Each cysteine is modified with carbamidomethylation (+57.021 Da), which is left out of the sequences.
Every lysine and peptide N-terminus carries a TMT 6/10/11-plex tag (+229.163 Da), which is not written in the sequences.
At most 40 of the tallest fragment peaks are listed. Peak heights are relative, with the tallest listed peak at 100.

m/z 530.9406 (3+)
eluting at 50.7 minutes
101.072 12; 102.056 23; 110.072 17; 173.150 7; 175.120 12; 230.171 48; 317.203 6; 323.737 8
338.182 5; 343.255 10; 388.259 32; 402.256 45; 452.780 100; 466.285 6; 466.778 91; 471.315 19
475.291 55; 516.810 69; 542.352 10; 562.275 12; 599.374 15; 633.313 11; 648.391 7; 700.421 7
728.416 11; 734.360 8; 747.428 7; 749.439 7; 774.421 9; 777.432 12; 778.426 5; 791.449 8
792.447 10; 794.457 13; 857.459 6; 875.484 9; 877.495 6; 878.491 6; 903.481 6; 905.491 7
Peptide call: LQAGEETASHYR
Est. probability: 99%
Share of listed intensity explained: 30% | Cleavages seen: 10 of 11 | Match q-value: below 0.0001 | Taxon: Mus musculus
Ions assigned: {"Q immonium": 101.072, "E immonium": 102.056, "H immonium": 110.072, "y1": 175.120, "tag ion": 230.171, "y2": 338.182, "b1": 343.255, "b2": 471.315, "b3": 542.352, "y4": 562.275, "b4": 599.374, "y5": 633.313, "a5": 700.421, "b5": 728.416, "y6": 734.360, "b6": 857.459}

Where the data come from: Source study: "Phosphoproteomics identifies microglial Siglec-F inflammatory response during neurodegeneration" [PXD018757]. The sample originates from Mus musculus. Recorded for this sample: method: TMT labelled, phosphopeptide enrichment, LC-MS/MS. Cleaved with trypsin. Which fragmentation method? HCD.